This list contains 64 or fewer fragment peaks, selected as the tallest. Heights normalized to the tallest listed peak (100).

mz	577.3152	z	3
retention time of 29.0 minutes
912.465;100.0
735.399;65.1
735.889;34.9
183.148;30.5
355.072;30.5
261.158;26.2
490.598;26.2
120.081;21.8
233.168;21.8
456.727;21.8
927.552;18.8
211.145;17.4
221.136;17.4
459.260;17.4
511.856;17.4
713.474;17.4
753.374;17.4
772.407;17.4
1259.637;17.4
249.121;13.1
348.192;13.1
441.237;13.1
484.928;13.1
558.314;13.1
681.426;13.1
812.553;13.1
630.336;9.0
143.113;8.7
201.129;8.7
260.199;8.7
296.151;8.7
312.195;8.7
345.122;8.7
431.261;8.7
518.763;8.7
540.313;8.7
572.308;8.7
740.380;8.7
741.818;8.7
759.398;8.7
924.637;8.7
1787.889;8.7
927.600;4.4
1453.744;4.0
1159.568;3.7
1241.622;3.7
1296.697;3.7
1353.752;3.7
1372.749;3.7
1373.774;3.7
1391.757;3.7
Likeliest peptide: FLPLTFVPASHPEFK
Certainty: 90%
Molecular formula: C86H124N18O20
Error: -0.1 ppm
Intensity explained: 42%
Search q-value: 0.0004
Neutral mass: 1728.924 Da
Order taken from the database: F1-L2, T5-V7, P8-K15
What each peak is:
120.081: Imm-F
233.168: a2
261.158: b2
312.195: int PLT
348.192: int TFV
456.727: y8^2
490.598: y13^3
630.336: y11^2
735.399: y13^2
912.465: y8
1241.622: y11-H2O
1259.637: y11
1372.749: y12

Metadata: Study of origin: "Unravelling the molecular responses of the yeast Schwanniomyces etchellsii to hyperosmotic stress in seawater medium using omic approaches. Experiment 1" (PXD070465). Conditions of this sample: organism: Schwanniomyces etchellsii; strain: CECT 11406; material: yeast cells. Enzymatic digestion was performed using trypsin. Spectra were acquired on TripleTOF 6600+.